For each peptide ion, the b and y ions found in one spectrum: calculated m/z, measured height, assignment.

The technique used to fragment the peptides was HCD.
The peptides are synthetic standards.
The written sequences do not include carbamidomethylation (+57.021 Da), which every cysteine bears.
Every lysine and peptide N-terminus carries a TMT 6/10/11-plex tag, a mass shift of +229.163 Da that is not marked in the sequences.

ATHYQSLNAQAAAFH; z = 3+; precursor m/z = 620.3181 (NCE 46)
1. 156.077=100 (y1)
2. 270.161=20 (b3(2+))
3. 301.207=19 (b1)
4. 303.145=16 (y2)
5. 351.692=8 (b4(2+))
6. 374.182=5 (y3)
7. 402.255=44 (b2)
8. 415.722=22 (b5(2+))
9. 445.219=5 (y4)
10. 459.238=17 (b6(2+))
11. 515.780=2 (b7(2+))
12. 516.257=4 (y5)
13. 539.314=64 (b3)
14. 572.801=11 (b8(2+))
15. 608.320=9 (b9(2+))
16. 702.377=14 (b4)
17. 830.436=4 (b5)
18. 917.468=2 (b6)

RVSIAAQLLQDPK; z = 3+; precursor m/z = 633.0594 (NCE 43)
1. 237.168=6 (y2(2+))
2. 286.690=2 (b3(2+))
3. 343.232=2 (b4(2+))
4. 376.276=20 (y1)
5. 378.750=10 (b5(2+))
6. 386.271=3 (b1)
7. 414.269=11 (b6(2+))
8. 473.328=100 (y2)
9. 478.298=51 (b7(2+))
10. 534.840=8 (b8(2+))
11. 572.372=1 (b3)
12. 588.355=4 (y3)
13. 685.456=2 (b4)
14. 716.414=3 (y4)
15. 756.493=5 (b5)
16. 827.530=9 (b6)
17. 829.498=1 (y5)
18. 955.589=11 (b7)
19. 1068.673=2 (b8)

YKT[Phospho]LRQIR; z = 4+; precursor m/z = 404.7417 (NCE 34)
1. 175.119=59 (y1)
2. 286.685=7 (y4(2+))
3. 288.203=19 (y2)
4. 343.227=84 (y5(2+))
5. 375.749=100 (b2(2+))
6. 393.234=11 (b1)
7. 416.262=49 (y3)

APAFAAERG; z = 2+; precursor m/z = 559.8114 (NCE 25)
1. 232.140=26 (y2)
2. 301.207=95 (b1)
3. 409.711=7 (y8(2+))
4. 469.297=8 (b3)
5. 522.295=48 (b8(2+))
6. 616.366=8 (b4)
7. 687.403=20 (b5)
8. 758.440=16 (b6)
9. 818.416=100 (y8)
10. 887.482=20 (b7)

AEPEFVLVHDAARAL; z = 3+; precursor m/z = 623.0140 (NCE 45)
1. 132.102=2 (y1)
2. 203.139=2 (y2)
3. 301.207=23 (b1)
4. 359.240=4 (y3)
5. 377.204=14 (y7(2+))
6. 430.250=92 (b2)
7. 501.314=59 (y5)
8. 527.303=11 (b3)
9. 616.341=35 (y6)
10. 656.345=100 (b4)
11. 753.400=20 (y7)
12. 803.414=53 (b5)
13. 852.469=13 (y8)
14. 902.482=16 (b6)
15. 965.553=6 (y9)
16. 1015.566=3 (b7)
17. 1064.621=2 (y10)

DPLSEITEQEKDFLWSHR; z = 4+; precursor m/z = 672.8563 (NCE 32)
1. 175.119=9 (y1)
2. 293.148=2 (y4(2+))
3. 312.178=2 (y2)
4. 345.197=13 (b1)
5. 349.690=1 (y5(2+))
6. 399.210=11 (y3)
7. 423.224=4 (y6(2+))
8. 442.250=15 (b2)
9. 480.738=2 (y7(2+))
10. 525.614=2 (y10(3+))
11. 555.334=28 (b3)
12. 568.628=2 (y11(3+))
13. 585.289=25 (y4)
14. 602.311=10 (y12(3+))
15. 640.006=4 (y13(3+))
16. 642.366=20 (b4)
17. 659.367=21 (y8(2+))
18. 698.373=15 (y5)
19. 723.888=25 (y9(2+))
20. 771.409=97 (b5)
21. 787.917=41 (y10(2+))
22. 845.442=13 (y6)
23. 852.439=50 (y11(2+))
24. 864.975=1 (b11(2+))
25. 884.493=21 (b6)
26. 902.963=100 (y12(2+))
27. 922.488=10 (b12(2+))
28. 959.505=18 (y13(2+))
29. 960.469=20 (y7)
30. 985.540=7 (b7)
31. 996.022=5 (b13(2+))
32. 1024.026=4 (y14(2+))
33. 1052.564=4 (b14(2+))
34. 1067.542=7 (y15(2+))
35. 1114.583=3 (b8)

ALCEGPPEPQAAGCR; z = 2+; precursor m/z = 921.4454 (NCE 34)
1. 175.119=28 (y1)
2. 301.207=90 (b1)
3. 335.150=5 (y2)
4. 392.171=17 (y3)
5. 414.291=59 (b2)
6. 463.208=15 (y4)
7. 534.245=13 (y5)
8. 541.756=10 (y10(2+))
9. 574.322=34 (b3)
10. 662.304=2 (y6)
11. 703.365=63 (b4)
12. 759.357=100 (y7)
13. 760.386=73 (b5)
14. 857.439=10 (b6)
15. 985.452=10 (y9)
16. 1082.505=30 (y10)
17. 1083.534=52 (b8)
18. 1139.526=39 (y11)
19. 1268.569=9 (y12)
20. 1308.646=3 (b10)
21. 1379.683=3 (b11)
22. 1428.599=12 (y13)
23. 1450.720=3 (b12)
24. 1541.683=5 (y14)

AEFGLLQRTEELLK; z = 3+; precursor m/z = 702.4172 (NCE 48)
1. 301.207=65 (b1)
2. 376.276=92 (y1)
3. 430.250=78 (b2)
4. 430.768=2 (y5(2+))
5. 489.360=43 (y2)
6. 559.343=4 (y7(2+))
7. 572.837=3 (b8(2+))
8. 577.318=27 (b3)
9. 602.444=20 (y3)
10. 634.340=100 (b4)
11. 687.883=4 (b10(2+))
12. 731.486=12 (y4)
13. 747.424=65 (b5)
14. 752.404=9 (b11(2+))
15. 808.946=2 (b12(2+))
16. 838.501=2 (y12(2+))
17. 860.508=23 (b6)
18. 961.577=9 (y6)
19. 988.567=8 (b7)

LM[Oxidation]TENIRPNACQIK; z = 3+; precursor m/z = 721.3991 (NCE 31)
1. 343.254=23 (b1)
2. 376.276=32 (y1)
3. 389.228=2 (y4(2+))
4. 489.360=12 (y2)
5. 490.290=4 (b2)
6. 530.295=16 (y7(2+))
7. 552.308=19 (b7(2+))
8. 591.337=4 (b3)
9. 608.345=4 (y8(2+))
10. 664.887=6 (y9(2+))
11. 693.374=4 (b10(2+))
12. 721.909=100 (y10(2+))
13. 773.389=2 (b11(2+))
14. 777.449=11 (y4)
15. 786.430=25 (y11(2+))
16. 834.423=9 (b5)
17. 836.954=12 (y12(2+))
18. 848.486=7 (y5)
19. 910.471=17 (y13(2+))
20. 947.507=5 (b6)
21. 962.529=10 (y6)
22. 1059.582=33 (y7)